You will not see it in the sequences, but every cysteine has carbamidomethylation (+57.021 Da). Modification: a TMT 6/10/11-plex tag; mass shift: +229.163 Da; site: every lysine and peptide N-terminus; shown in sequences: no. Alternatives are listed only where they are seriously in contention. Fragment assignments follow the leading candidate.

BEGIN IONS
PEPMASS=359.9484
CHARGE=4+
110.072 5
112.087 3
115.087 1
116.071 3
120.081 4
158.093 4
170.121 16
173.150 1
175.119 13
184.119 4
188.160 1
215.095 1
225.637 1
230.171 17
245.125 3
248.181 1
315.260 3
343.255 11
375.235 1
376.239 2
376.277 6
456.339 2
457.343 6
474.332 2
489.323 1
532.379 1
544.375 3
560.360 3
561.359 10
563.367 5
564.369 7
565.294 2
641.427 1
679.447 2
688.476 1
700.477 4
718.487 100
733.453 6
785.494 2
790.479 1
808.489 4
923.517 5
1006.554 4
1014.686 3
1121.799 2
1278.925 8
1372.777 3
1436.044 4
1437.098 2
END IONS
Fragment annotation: 175.12 y1, 532.38 y2, 679.45 y3, 808.49 y4, 923.52 y5, 184.12 b1(2+), 158.09 y1-17, 790.48 y4-18, 1006.55 y6-64, 565.29 b3-64, 110.07 H immonium, 112.09 R-17 immonium, 120.08 F immonium, 230.17 cleaved tag
Plausible peptides:
* HM[Oxidation]DEFKR 99%
Formula: C57[13C]8H103N15[15N]2O17S | Calculated mass: 1435.7648 Da | Error: -0.2 ppm | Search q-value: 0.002 | Protein's organism: Homo sapiens | Observed mass: 1435.764 Da

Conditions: The material is from Homo sapiens. Recorded for this sample: strain: iPSC line with NKX2-1 GFP and SFTPC tdTomato reporters; material: iPSC-derived alveolar epithelial type 2 cells; genotype: doxycycline-inducible KRAS G12D in AAVS1; extract: whole proteome; tmt mix: doxycycline vs vehicle. Cleaved with trypsin. The mass spectrometer was Q Exactive HF-X. The software merged each recognised isotope cluster into one peak at charge 1.